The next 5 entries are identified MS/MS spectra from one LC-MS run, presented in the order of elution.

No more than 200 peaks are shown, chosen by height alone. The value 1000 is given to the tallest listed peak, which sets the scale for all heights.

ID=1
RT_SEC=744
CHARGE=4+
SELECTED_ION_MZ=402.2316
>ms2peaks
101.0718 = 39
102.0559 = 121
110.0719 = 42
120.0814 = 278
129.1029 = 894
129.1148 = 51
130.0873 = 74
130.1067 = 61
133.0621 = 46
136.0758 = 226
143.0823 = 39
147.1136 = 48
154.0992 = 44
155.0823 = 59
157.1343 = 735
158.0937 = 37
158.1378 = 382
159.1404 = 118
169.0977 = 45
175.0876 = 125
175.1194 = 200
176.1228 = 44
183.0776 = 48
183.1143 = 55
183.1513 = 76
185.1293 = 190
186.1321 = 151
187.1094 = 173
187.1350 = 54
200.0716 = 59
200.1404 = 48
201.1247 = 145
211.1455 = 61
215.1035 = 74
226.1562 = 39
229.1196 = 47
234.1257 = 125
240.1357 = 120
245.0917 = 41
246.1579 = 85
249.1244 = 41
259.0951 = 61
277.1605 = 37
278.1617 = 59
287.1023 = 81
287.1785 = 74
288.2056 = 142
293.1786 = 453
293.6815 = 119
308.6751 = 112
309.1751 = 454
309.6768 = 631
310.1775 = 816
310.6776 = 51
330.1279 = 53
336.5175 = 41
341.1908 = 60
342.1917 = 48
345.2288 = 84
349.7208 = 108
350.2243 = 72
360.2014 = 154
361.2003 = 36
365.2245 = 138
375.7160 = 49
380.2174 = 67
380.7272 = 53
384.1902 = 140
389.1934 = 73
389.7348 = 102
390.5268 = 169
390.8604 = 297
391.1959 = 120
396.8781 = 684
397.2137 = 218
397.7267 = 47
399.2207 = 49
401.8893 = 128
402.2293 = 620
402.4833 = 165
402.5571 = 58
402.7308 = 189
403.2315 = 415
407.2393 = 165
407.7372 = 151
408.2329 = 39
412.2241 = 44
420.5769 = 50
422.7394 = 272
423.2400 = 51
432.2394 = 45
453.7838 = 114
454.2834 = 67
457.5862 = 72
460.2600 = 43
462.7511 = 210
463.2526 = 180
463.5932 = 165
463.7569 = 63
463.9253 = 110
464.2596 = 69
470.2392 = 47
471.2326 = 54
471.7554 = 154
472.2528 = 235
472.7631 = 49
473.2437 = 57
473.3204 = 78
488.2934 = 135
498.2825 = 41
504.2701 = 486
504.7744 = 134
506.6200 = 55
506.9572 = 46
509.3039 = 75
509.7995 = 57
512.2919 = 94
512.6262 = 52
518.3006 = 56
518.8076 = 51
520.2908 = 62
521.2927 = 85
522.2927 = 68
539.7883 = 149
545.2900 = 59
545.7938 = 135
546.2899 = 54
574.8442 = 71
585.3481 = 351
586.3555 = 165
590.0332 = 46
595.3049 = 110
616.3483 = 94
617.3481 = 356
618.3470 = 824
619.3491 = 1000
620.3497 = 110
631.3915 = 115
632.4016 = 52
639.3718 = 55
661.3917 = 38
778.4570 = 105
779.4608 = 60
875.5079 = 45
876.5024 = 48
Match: AKEELEKFGTGKLR
Certainty: highly likely
Theoretical neutral mass: 1604.8886 Da
Precursor neutral mass: 1604.897 Da
Explained peaks:
402.23 parent++++
120.08 Imm-F
175.12 y1
402.73 parent++++ M+2
402.48 parent++++ M+1
288.21 y2
102.06 Imm-E
631.39 y6
453.78 y8++
778.46 y7
389.73 y7++
512.29 y13+++
473.32 y4
509.30 y9-H2O++
574.84 y10++
454.28 y8++ M+1
779.46 y7 M+1
518.30 y9++
639.37 y11++
183.11 b2-NH3
380.73 y7-H2O++
512.63 y13+++ M+1
129.11 Imm-R
200.14 b2
397.73 parent-H2O++++
176.12 y1 M+1
158.09 y1-NH3

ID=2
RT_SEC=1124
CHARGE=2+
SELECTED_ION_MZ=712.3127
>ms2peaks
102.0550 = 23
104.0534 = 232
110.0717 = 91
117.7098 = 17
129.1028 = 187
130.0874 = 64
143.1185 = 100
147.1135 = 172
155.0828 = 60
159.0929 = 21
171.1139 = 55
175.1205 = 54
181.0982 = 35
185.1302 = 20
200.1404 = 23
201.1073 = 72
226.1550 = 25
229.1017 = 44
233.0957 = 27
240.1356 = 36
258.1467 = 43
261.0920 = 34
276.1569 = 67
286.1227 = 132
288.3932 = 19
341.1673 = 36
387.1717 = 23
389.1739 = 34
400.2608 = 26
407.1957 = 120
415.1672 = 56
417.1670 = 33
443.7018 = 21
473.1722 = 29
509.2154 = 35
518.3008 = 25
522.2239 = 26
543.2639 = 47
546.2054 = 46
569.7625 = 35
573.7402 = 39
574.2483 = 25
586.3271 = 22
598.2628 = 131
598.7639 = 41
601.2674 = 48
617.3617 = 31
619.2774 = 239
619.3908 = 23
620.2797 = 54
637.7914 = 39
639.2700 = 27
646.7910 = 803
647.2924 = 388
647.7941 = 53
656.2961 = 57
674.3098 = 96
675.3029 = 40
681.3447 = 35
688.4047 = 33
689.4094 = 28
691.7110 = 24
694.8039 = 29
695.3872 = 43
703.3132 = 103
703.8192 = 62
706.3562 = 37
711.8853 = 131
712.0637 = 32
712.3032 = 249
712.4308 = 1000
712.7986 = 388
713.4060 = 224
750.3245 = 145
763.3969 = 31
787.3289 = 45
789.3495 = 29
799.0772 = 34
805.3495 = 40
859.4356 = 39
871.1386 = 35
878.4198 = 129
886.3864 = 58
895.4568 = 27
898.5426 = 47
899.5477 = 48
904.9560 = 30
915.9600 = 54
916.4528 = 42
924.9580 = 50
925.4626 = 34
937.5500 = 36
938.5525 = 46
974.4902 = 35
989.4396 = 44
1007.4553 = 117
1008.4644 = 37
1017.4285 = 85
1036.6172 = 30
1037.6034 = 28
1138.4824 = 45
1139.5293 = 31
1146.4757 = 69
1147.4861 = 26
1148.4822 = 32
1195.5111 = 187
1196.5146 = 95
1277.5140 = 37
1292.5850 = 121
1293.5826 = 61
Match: MPGMEKMPDMEK
Certainty: almost certain
Theoretical neutral mass: 1422.6016 Da
Precursor neutral mass: 1422.611 Da
Explained peaks:
646.79 y11++
647.29 y11++ M+1
619.28 y5
104.05 Imm-M
129.10 y1-H2O
1195.51 y10
147.11 y1
750.32 y6
286.12 b3
598.26 y10++
878.42 y7
1292.59 y11
407.20 y3
1007.46 y8
703.31 parent-H2O++
674.31 b6
1196.51 y10 M+1
1017.43 b9
201.11 a2
276.16 y2
130.09 y1-NH3
703.82 parent-H2O++ M+1
1293.58 y11 M+1
155.08 int PG
656.30 b6-H2O
415.17 int PGME
620.28 y5 M+1
647.79 y11++ M+2
601.27 y5-H2O
543.26 int PGMEK
546.21 b5
1138.48 y9
787.33 b7-H2O
229.10 b2
989.44 y8-H2O
258.15 y2-H2O
598.76 y10++ M+1
805.35 b7
637.79 y11-H2O++
1008.46 y8 M+1
1277.51 b11
569.76 y9++
509.22 b9++
261.09 int ME
417.17 b4
1148.48 b10
473.17 int PDME
639.27 b11++
233.10 int ME-CO
522.22 y4
102.06 Imm-E

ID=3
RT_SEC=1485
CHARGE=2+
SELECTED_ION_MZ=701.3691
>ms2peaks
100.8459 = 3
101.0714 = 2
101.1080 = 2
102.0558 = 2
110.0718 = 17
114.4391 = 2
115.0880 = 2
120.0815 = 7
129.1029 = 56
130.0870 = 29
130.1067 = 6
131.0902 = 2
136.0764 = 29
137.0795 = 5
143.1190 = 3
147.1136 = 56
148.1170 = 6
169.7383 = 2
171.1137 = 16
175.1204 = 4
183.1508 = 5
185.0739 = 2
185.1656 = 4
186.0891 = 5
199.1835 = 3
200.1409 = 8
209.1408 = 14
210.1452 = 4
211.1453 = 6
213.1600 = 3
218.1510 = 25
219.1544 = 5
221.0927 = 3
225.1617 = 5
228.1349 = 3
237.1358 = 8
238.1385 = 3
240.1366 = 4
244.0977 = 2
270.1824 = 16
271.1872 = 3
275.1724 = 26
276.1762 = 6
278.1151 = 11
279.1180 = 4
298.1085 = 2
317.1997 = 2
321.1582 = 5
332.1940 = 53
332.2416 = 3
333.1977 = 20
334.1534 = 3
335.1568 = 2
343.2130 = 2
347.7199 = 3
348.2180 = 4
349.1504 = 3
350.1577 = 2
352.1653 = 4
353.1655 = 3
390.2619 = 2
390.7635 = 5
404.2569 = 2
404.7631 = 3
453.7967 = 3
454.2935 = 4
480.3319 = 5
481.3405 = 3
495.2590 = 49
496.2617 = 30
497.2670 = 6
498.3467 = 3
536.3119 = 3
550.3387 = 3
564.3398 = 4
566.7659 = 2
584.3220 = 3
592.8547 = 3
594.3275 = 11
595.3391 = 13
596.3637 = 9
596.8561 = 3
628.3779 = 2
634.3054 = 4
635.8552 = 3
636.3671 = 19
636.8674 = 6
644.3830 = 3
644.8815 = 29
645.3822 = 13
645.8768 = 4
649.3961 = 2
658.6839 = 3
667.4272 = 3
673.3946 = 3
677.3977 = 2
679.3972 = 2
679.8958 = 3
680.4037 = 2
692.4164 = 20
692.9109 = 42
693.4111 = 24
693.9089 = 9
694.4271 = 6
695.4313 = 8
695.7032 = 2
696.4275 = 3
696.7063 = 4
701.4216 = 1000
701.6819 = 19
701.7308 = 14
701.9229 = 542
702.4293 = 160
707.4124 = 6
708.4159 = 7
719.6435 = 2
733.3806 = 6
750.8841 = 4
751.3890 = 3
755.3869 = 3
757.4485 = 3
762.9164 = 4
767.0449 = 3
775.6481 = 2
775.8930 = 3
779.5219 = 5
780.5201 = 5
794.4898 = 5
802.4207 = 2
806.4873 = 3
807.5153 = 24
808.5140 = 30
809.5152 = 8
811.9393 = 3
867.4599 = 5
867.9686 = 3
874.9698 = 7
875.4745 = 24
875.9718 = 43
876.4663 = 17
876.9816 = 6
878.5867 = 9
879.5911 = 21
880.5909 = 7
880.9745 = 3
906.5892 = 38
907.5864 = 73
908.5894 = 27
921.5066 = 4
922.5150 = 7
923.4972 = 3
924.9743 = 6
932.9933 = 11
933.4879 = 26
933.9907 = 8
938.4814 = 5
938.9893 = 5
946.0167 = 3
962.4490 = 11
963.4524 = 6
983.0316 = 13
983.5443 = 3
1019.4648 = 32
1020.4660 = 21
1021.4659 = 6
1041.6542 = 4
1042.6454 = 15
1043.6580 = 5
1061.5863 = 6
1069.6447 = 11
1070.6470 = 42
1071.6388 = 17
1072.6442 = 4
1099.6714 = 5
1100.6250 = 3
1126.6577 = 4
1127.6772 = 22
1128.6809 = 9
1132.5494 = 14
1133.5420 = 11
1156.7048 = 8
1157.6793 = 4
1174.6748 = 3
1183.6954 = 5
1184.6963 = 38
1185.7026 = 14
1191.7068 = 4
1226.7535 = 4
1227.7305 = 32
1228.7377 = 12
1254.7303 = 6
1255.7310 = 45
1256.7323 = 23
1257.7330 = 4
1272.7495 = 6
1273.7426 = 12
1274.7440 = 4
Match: VAVIGGGDVAMDAAR
Certainty: highly likely
Theoretical neutral mass: 1400.7082 Da
Precursor neutral mass: 1400.724 Da
Explained peaks:
1019.46 y11
1020.47 y11 M+1
270.18 b3
171.11 b2
1132.55 y12
962.45 y10
963.45 y10 M+1
1021.47 y11 M+2
733.38 y7
175.12 y1
634.31 y6
143.12 a2
271.19 b3 M+1
317.20 y3
Likely also present: LPIRDVLVYGGAK, 2+, precursor 700.92. Ions: y1 147.11, b2 211.15, y2 218.15, y3 275.17, y4 332.19, b4 480.33, y5 495.26, y6 594.33, b6 694.43, y7 707.41, y8 806.49, b7 807.52, b8 906.59, y9 921.51, b9 1069.64, b11 1183.70, b12 1254.73

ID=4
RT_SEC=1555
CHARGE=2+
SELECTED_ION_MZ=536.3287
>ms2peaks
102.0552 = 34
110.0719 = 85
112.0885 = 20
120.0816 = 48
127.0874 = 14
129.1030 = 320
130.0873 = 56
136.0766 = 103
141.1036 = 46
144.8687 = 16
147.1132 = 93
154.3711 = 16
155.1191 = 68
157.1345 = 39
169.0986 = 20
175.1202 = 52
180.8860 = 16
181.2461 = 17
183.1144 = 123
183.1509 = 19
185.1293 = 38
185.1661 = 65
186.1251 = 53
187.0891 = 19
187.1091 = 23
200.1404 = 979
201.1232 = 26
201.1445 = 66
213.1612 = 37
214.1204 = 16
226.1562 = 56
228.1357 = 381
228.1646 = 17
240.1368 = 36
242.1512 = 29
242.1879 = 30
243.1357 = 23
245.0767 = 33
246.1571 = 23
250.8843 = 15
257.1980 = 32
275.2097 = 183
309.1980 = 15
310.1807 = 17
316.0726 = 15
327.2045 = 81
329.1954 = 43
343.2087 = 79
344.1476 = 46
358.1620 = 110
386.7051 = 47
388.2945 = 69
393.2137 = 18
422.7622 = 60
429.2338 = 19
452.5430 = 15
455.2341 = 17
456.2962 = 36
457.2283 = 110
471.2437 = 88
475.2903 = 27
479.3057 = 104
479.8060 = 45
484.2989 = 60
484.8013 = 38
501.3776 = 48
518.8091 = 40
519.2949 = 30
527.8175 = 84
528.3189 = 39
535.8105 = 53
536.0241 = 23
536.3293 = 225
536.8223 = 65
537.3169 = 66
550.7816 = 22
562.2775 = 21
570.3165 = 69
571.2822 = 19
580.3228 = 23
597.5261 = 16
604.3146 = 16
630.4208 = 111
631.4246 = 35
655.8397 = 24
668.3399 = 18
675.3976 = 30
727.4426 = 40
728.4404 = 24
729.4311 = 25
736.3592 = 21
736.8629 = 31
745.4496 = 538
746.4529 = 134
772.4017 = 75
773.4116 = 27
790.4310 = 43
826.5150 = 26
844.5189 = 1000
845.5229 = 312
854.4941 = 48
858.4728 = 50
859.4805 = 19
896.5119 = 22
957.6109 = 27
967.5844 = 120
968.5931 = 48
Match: NLVDELIKK
Certainty: almost certain
Theoretical neutral mass: 1070.6336 Da
Precursor neutral mass: 1070.643 Da
Explained peaks:
844.52 y7
200.14 a2
745.45 y6
228.14 b2
129.10 y1-H2O
845.52 y7 M+1
536.33 parent++
275.21 y2
746.45 y6 M+1
630.42 y5
358.16 int DEL
457.23 int LVDE
479.31 y8++
147.11 y1
527.82 parent-NH3++
327.20 b3
388.29 y3
201.14 a2 M+1
185.17 int LV-CO
422.76 y7++
130.09 y1-NH3
501.38 y4
344.15 int VDE
479.81 y8++ M+1
727.44 y6-H2O
528.32 parent-NH3++ M+1
213.16 int LV
631.42 y5 M+1
102.06 Imm-E
245.08 int DE
257.20 y2-H2O
242.19 int IK
957.61 y8
826.52 y7-H2O
728.44 y6-H2O M+1
243.14 int EL
310.18 b3-NH3

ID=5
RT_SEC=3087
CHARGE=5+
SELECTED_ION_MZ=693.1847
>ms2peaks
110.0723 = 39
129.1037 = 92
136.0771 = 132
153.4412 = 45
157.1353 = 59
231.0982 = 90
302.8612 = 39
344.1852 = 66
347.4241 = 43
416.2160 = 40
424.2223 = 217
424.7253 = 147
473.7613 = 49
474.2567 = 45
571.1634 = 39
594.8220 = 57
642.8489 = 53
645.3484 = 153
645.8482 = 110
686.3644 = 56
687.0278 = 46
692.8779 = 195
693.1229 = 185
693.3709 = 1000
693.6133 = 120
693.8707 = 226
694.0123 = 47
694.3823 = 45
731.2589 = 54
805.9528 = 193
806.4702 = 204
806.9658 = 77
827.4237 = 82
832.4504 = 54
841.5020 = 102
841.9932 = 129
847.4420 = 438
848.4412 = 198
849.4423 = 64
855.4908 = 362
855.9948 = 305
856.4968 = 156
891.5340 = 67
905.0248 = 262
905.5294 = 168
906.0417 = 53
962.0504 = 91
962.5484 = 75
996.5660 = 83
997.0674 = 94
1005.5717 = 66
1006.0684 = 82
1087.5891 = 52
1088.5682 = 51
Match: ALGLTEREIARPFVGVVNSYTELVPGHMHLR
Certainty: highly likely
Theoretical neutral mass: 3460.8402 Da
Precursor neutral mass: 3460.887 Da
Explained peaks:
847.44 y7
855.49 b16++
855.99 b16++ M+1
905.02 b17++
424.22 y7++
848.44 y7 M+1
805.95 b15++
905.53 b17++ M+1
856.50 b16++ M+2
645.35 y11++
424.73 y7++ M+1
136.08 Imm-Y
645.85 y11++ M+1
997.07 b19-H2O++ M+1
962.05 b18++
231.10 int TE
996.57 b19-H2O++
1006.07 b19++ M+1
827.42 y14++
962.55 b18++ M+1
344.19 int LTE
1005.57 b19++
849.44 y7 M+2
157.14 a2
594.82 y10++
473.76 y8++
110.07 Imm-H

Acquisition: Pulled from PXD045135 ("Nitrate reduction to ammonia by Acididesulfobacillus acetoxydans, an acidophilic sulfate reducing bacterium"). The sample derives from Acididesulfobacillus acetoxydans. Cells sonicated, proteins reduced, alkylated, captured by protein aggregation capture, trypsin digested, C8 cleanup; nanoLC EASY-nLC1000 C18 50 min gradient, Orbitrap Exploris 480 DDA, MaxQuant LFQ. Recorded for this sample: strain: DSM 29876; material: cells; medium: anoxic basal medium with glycerol and yeast extract; time: mid-exponential phase; treatment: sulfate as electron acceptor (20 mM sulfate). Protein cleavage by trypsin. Fragmentation: HCD; instrument: Orbitrap Exploris 480.